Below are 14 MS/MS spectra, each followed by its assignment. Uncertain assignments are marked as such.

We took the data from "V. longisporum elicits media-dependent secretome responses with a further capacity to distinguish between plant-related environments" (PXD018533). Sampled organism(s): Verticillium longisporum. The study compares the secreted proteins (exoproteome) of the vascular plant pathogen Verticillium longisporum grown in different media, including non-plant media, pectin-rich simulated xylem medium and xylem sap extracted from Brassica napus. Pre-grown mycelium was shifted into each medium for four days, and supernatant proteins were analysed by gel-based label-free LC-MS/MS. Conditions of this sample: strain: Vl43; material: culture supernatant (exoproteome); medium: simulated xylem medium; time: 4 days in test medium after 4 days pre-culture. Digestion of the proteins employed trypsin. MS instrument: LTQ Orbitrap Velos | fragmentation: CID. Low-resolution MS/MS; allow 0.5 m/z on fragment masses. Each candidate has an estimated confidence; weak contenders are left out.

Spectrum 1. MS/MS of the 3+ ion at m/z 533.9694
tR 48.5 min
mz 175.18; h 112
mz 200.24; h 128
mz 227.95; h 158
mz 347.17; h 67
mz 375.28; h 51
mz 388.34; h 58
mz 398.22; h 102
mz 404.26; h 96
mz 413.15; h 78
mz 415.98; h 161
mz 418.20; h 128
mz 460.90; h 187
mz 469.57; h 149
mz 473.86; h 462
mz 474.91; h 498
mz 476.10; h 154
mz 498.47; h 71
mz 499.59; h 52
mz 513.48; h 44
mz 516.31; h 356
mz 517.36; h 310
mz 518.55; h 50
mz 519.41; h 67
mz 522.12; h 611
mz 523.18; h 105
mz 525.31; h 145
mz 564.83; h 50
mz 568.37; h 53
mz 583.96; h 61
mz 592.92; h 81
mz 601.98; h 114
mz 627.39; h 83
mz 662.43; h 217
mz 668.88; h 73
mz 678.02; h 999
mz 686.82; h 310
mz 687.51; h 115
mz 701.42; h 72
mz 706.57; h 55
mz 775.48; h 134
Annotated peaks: 347.17 -> y3 +SLK; 662.43 -> y6 +DLS; 775.48 -> y7 +L; 388.34 -> y7^2; 601.98 -> y12^2; 686.82 -> y14^2 +AV; 227.95 -> b2 +NI; 398.22 -> b4 +AV; 413.15 -> b9^2; 583.96 -> b12^2 +LDL; 627.39 -> b13^2 +S; 592.92 -> y12-18^2; 678.02 -> y14-18^2; 404.26 -> b9-18^2; 460.90 -> b10-18^2; 200.24 -> a2
Candidates, best first:
- NIAVPAGTTLDLSSLK | 0.85
Residues whose order the peaks leave open: N1-I2, A3-V4, P5-T9, D11-L12, S14-K16

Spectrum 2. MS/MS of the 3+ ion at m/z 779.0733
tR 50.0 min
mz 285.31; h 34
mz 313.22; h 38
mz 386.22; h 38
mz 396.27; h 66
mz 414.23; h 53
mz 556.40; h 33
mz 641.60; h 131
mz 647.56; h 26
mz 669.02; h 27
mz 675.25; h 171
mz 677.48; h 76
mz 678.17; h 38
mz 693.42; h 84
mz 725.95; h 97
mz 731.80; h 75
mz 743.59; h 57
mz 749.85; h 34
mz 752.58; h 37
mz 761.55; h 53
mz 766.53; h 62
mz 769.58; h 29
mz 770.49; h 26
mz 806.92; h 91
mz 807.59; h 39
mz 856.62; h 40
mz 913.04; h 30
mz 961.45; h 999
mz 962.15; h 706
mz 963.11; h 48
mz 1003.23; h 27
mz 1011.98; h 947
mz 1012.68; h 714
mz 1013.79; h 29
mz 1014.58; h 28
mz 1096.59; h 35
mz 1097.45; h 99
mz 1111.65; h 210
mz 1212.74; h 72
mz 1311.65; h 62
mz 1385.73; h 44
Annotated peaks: 1385.73 -> y12; 693.42 -> y12^2; 806.92 -> y14^2 +NL; 856.62 -> y15^2 +V; 913.04 -> y16^2 +L; 961.45 -> y17^2 +P; 641.60 -> y17^3; 1011.98 -> y18^2 +T; 675.25 -> y18^3; 1097.45 -> y20^2 +GI; 731.80 -> y20^3; 313.22 -> b4; 414.23 -> b5 +T; 752.58 -> b16^2; 1003.23 -> y18-18^2; 725.95 -> y20-18^3; 396.27 -> b5-18; 743.59 -> b16-18^2; 285.31 -> a4; 386.22 -> a5
Candidates, best first:
- AAGITPLVNLPGVGENYQ(deam)DHIR | 0.60
- AAGITPLVNLPGVGEN(deam)YQDHIR | 0.20
Positional isomers that this scan does not fully resolve.

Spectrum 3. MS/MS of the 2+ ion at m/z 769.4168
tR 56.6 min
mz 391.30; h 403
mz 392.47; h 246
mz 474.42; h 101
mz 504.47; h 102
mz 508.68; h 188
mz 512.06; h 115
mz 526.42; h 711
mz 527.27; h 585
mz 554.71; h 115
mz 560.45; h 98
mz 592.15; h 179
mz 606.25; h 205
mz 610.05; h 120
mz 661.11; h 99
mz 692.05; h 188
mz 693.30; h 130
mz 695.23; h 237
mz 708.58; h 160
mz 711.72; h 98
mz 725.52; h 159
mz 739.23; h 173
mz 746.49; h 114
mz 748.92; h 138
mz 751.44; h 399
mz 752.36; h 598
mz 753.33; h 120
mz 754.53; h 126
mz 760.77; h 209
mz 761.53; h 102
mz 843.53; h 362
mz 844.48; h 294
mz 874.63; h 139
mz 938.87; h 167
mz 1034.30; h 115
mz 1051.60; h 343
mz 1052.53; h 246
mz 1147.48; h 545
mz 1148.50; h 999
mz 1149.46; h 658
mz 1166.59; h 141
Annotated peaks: no assignments
Candidates, best first: no peptide assigned

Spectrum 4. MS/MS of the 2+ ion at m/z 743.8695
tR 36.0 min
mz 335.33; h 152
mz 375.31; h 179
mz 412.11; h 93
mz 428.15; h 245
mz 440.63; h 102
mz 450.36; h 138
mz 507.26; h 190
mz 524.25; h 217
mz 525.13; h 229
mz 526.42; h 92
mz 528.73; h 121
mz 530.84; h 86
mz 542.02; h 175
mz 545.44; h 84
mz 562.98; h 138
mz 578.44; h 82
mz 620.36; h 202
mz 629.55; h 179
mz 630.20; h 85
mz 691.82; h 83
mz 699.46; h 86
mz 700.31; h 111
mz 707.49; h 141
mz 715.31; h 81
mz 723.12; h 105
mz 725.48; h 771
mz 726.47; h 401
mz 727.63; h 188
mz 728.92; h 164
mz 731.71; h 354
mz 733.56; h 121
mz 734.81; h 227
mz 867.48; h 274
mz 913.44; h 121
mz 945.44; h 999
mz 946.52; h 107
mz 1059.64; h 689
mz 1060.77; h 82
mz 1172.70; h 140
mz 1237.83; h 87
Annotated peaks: 335.33 -> y2 +C(cam)R; 450.36 -> y3 +D; 620.36 -> y5 +GI; 733.56 -> y6 +L; 945.44 -> y8 +PN(deam); 1059.64 -> y9 +N; 1172.70 -> y10 +L; 428.15 -> b5; 867.48 -> b9; 524.25 -> b6-18; 734.81 -> prec-18^2; 946.52 -> y8 13C; 1060.77 -> y9 13C
Candidates, best first:
- ATAALNPN(deam)LGIDC(cam)R | 0.98
Residues whose order the peaks leave open: A1-A4, P7-N8, G10-I11, C13-R14

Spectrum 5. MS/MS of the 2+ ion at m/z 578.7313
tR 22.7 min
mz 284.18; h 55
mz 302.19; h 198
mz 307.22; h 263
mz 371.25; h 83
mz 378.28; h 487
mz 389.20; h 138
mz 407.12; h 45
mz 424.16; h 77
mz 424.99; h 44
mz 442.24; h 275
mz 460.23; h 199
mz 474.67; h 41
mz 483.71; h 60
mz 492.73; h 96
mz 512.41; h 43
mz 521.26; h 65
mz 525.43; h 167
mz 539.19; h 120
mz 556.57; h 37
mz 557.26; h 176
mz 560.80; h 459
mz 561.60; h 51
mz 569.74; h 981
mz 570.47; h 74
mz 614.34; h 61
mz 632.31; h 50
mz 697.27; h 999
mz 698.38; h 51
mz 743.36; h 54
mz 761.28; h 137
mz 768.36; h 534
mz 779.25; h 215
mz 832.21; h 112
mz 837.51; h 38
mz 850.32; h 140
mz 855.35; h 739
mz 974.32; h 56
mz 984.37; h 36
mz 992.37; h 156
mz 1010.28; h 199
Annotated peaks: 307.22 -> y2 +C(cam)K; 378.28 -> y3 +A; 525.43 -> y4 +F; 697.27 -> y6 +DG; 768.36 -> y7 +A; 855.35 -> y8 +S; 984.37 -> y9 +E; 492.73 -> y9^2; 521.26 -> y10^2 +G; 302.19 -> b3 +N(deam)GE; 389.20 -> b4 +S; 460.23 -> b5 +A; 632.31 -> b7 +DG; 779.25 -> b8 +F; 850.32 -> b9 +A; 1010.28 -> b10 +C(cam); 837.51 -> y8-18; 512.41 -> y10-18^2; 284.18 -> b3-18; 371.25 -> b4-18; 442.24 -> b5-18; 557.26 -> b6-18; 614.34 -> b7-18; 761.28 -> b8-18; 832.21 -> b9-18; 992.37 -> b10-18; 569.74 -> prec-18^2; 698.38 -> y6 13C
Candidates, best first:
- N(deam)GESADGFAC(cam)K | 0.99
Residues whose order the peaks leave open: D6-G7

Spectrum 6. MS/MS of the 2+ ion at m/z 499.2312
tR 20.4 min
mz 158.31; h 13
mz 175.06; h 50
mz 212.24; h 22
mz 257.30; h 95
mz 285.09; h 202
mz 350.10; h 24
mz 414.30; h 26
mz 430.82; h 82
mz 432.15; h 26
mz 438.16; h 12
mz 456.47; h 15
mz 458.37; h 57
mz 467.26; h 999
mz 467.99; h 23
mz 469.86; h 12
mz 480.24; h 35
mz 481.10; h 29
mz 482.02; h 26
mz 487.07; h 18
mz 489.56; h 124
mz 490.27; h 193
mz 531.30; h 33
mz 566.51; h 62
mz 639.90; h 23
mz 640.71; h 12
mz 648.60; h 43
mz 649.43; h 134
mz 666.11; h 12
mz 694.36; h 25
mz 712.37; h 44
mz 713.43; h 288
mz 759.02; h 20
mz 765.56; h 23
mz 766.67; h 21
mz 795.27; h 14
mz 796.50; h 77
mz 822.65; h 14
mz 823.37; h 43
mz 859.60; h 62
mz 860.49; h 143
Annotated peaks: 175.06 -> y1 +R; 467.26 -> y3 +YQ(deam); 566.51 -> y4 +V; 713.43 -> y5 +M(ox); 860.49 -> y6 +F; 430.82 -> y6^2; 285.09 -> b2 +HF; 432.15 -> b3 +M(ox); 531.30 -> b4 +V; 694.36 -> b5 +Y; 823.37 -> b6 +Q(deam); 414.30 -> b3-18; 257.30 -> a2; 490.27 -> prec-18^2
Candidates, best first:
- HFM(ox)VYQ(deam)R | 0.99
Residues whose order the peaks leave open: none

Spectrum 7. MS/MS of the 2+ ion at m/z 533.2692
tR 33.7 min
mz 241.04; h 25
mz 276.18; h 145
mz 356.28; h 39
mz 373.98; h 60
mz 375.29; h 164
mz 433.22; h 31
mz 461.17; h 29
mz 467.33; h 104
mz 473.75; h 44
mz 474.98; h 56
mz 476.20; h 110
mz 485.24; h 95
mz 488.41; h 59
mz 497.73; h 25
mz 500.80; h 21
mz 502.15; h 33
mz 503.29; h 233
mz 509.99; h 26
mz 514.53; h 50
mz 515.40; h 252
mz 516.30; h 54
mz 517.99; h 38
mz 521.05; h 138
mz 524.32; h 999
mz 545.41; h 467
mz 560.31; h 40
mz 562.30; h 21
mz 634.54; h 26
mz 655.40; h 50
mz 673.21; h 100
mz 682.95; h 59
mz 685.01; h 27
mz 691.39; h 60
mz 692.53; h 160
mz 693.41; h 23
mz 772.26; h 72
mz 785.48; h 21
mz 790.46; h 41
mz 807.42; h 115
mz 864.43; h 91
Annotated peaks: 276.18 -> y2 +TR; 375.29 -> y3 +V; 488.41 -> y4 +L; 545.41 -> y5 +G; 692.53 -> y6 +F; 807.42 -> y7 +N(deam); 864.43 -> y8 +G; 476.20 -> y9^2 +S; 691.39 -> b8; 467.33 -> y9-18^2; 241.04 -> b4-18; 356.28 -> b5-18; 503.29 -> b6-18; 560.31 -> b7-18; 524.32 -> prec-18^2; 693.41 -> y6 13C
Candidates, best first:
- GGSGN(deam)FGLVTR | 0.99
Residues whose order the peaks leave open: T10-R11

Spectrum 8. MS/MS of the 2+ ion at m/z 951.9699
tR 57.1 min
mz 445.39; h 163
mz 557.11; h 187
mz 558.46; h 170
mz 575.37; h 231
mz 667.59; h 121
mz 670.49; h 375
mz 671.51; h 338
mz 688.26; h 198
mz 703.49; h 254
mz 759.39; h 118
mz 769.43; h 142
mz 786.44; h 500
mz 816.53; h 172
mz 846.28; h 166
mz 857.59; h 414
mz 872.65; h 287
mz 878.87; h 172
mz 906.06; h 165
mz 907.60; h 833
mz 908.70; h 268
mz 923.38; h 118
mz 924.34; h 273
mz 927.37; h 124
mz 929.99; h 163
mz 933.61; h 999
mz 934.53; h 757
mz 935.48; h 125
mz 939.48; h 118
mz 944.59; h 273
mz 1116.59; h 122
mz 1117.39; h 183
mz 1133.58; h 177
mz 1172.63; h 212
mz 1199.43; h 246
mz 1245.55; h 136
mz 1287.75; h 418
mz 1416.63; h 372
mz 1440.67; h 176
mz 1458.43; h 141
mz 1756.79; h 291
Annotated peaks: 445.39 -> y4; 558.46 -> y5 +L; 786.44 -> y7 +DL; 857.59 -> y8 +A; 944.59 -> y9 +S; 1172.63 -> y11 +DI; 1287.75 -> y12 +D; 1416.63 -> y13 +E; 846.28 -> b8; 1117.39 -> b11 +ISA; 1458.43 -> b14 +DLL; 1756.79 -> b17 +NAI; 769.43 -> y7-17; 907.60 -> y17-18^2; 1440.67 -> b14-18
Candidates, best first:
- ASE(me)NAEDDISADLLNAIK | 0.80

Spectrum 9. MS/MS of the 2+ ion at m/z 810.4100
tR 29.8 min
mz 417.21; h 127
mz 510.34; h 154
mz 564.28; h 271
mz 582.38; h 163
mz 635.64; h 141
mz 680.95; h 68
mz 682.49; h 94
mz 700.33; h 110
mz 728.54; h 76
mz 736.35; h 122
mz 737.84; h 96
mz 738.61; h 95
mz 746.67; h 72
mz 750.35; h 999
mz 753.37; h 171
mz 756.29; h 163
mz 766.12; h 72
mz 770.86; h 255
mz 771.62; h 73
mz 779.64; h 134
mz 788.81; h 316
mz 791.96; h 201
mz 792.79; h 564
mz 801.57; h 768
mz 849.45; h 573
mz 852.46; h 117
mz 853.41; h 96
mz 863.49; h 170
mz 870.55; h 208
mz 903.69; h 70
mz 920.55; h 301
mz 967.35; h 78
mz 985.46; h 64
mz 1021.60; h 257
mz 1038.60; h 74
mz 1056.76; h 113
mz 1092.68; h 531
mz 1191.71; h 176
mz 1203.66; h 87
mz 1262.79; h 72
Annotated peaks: 417.21 -> y3 +NQR; 564.28 -> y4 +F; 635.64 -> y5 +A; 750.35 -> y6 +N(deam); 849.45 -> y7 +V; 920.55 -> y8 +A; 1021.60 -> y9 +T; 1092.68 -> y10 +A; 1191.71 -> y11 +V; 1262.79 -> y12 +A; 746.67 -> y15^2 +GTA; 700.33 -> b8; 870.55 -> b10 +AV; 985.46 -> b11 +N(deam); 1056.76 -> b12 +A; 1203.66 -> b13 +F; 903.69 -> y8-17; 510.34 -> b6-18; 582.38 -> b7-17; 682.49 -> b8-18; 753.37 -> b9-18; 852.46 -> b10-18; 1038.60 -> b12-18; 801.57 -> prec-18^2
Candidates, best first:
- QGTAAVATAVN(deam)AFNQR | 0.99
Residues whose order the peaks leave open: G2-A4, N14-R16

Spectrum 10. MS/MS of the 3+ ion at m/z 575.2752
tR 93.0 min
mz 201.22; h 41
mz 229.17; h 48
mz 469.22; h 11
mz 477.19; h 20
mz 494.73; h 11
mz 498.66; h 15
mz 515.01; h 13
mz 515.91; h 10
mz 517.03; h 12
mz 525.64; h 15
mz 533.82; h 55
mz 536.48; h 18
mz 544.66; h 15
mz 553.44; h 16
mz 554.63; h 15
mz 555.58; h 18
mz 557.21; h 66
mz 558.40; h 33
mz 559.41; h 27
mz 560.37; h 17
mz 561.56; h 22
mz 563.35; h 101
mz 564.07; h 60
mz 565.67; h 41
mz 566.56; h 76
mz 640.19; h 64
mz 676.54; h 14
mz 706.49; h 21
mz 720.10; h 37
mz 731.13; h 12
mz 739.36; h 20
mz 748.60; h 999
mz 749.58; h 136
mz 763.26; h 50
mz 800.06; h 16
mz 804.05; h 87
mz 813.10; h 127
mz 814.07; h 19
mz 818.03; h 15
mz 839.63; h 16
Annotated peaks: 565.67 -> y5; 640.19 -> y11^2; 720.10 -> y12^2 +C(cam); 748.60 -> y13^2 +G; 813.10 -> y14^2 +E; 229.17 -> b2 +VE; 804.05 -> y14-18^2; 201.22 -> a2
Candidates, best first:
- VEGC(cam)NN(deam)IHFSGFTLK | 0.25
- VEGC(cam)N(deam)NIHFSGFTLK | 0.15
Positional isomers that this scan does not fully resolve.

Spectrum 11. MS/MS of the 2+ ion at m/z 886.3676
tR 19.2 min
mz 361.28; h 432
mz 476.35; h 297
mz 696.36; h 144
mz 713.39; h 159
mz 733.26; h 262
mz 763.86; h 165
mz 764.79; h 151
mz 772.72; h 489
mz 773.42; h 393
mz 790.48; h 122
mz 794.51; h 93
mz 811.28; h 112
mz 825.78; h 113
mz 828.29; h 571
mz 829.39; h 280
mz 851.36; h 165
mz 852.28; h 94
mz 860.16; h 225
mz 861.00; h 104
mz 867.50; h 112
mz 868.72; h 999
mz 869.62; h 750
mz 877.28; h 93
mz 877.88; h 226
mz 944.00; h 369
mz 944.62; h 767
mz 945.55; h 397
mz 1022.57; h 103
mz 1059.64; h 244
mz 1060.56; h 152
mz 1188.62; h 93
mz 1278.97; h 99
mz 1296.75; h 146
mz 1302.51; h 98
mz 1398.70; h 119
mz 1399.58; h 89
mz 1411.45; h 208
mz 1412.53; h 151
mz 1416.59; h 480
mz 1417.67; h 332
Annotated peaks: 361.28 -> y3 +GER; 476.35 -> y4 +N(deam); 733.26 -> y6 +PC(cam); 790.48 -> y7 +G; 944.62 -> y9 +GP; 1059.64 -> y10 +D; 1188.62 -> y11 +E; 1302.51 -> y12 +N; 1416.59 -> y14 +GG; 772.72 -> y15^2 +Q; 713.39 -> b7; 828.29 -> b8 +D; 1296.75 -> b13; 1411.45 -> b14 +N(deam); 696.36 -> b7-17; 811.28 -> b8-17; 867.50 -> b9-18; 1022.57 -> b11-17; 877.28 -> prec-18^2; 829.39 -> b8 13C; 945.55 -> y9 13C; 1060.56 -> y10 13C; 1412.53 -> b14 13C; 1417.67 -> y14 13C
Candidates, best first:
- NLQGGNEDGPGPC(cam)N(deam)GER | 0.98
Residues whose order the peaks leave open: N1-L2, G9-P10, P12-C13, G15-R17

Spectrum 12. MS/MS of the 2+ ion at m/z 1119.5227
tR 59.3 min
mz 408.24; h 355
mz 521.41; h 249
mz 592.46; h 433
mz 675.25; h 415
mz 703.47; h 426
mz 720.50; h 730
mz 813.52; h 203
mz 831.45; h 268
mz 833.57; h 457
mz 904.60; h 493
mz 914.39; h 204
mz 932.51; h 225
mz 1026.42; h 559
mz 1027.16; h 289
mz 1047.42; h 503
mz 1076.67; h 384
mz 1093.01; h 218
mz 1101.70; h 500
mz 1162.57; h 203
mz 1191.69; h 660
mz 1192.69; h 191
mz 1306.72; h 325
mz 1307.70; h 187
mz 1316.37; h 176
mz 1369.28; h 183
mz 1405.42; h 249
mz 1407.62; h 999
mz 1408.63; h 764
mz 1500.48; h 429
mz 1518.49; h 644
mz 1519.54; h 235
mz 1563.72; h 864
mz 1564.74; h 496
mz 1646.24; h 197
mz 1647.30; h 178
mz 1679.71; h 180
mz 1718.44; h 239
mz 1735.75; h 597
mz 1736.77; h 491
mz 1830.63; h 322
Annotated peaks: 408.24 -> y3 +FNK; 521.41 -> y4 +L; 592.46 -> y5 +A; 720.50 -> y6 +Q; 833.57 -> y7 +I; 904.60 -> y8 +A; 1076.67 -> y10 +TA; 1191.69 -> y11 +D; 1306.72 -> y12 +D; 1407.62 -> y13 +T; 1563.72 -> y15 +GV; 1735.75 -> y17 +GD; 1026.42 -> y20^2 +GC(cam)V; 675.25 -> b7; 831.45 -> b9 +GV; 932.51 -> b10 +T; 1047.42 -> b11 +D; 1162.57 -> b12 +D; 1405.42 -> b15 +TAA; 1518.49 -> b16 +I; 1830.63 -> b19 +QAL; 813.52 -> b9-18; 914.39 -> b10-18; 1316.37 -> b14-18; 1192.69 -> y11 13C; 1307.70 -> y12 13C; 1408.63 -> y13 13C; 1519.54 -> b16 13C; 1564.74 -> y15 13C; 1736.77 -> y17 13C
Candidates, best first:
- AN(deam)GC(cam)VGDGVTDDTAAIQALFNK | 0.85
Residues whose order the peaks leave open: A1-N2, G3-V5, G6-D7, G8-V9, T13-A14, F20-K22

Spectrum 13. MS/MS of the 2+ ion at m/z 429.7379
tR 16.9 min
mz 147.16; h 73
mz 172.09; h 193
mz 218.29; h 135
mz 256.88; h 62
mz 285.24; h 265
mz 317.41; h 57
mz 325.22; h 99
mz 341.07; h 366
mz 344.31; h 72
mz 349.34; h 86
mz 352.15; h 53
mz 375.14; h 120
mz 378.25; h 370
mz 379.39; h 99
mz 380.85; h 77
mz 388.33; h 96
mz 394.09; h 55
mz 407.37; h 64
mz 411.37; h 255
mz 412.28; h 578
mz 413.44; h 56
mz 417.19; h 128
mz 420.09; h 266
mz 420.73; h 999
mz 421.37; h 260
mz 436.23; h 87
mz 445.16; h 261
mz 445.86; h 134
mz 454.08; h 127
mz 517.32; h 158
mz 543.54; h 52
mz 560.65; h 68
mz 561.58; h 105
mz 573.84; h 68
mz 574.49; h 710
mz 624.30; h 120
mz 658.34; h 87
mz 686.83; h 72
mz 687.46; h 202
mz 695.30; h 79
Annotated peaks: 147.16 -> y1 +K; 218.29 -> y2 +A; 317.41 -> y3 +V; 388.33 -> y4 +A; 517.32 -> y5 +Q(deam); 574.49 -> y6 +G; 687.46 -> y7 +L; 344.31 -> y7^2; 172.09 -> b2 +GN; 285.24 -> b3 +L; 325.22 -> b4-17; 624.30 -> b7-17; 420.73 -> prec-18^2
Candidates, best first:
- GNLGQ(deam)AVAK | 0.99
Residues whose order the peaks leave open: G1-N2

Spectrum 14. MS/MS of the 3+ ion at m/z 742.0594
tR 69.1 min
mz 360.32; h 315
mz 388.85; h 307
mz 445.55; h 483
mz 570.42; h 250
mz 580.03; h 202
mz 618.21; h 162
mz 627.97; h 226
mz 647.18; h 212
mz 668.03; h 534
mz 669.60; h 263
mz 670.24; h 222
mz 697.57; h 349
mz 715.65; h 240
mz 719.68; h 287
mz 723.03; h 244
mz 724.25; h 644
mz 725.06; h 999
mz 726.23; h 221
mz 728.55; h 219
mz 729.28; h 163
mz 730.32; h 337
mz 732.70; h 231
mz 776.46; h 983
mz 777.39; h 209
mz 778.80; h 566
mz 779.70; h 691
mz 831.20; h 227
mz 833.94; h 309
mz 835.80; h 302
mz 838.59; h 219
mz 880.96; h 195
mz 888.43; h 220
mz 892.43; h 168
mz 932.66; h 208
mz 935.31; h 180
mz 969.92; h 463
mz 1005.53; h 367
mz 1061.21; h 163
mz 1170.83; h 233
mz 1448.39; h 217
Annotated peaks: 360.32 -> y6^2; 776.46 -> y7 +G; 388.85 -> y7^2; 445.55 -> y8^2 +L; 618.21 -> y11^2 +AQF; 647.18 -> y12^2 +G; 697.57 -> y13^2 +T; 778.80 -> y14^2 +Y; 835.80 -> y15^2 +L; 892.43 -> y16^2 +L; 831.20 -> b7; 725.06 -> b13^2; 668.03 -> b12^2 or b6; 777.39 -> y7 13C
Candidates, best first:
- (fo)-LANDLLYTGAQFLGPYALQK | 0.35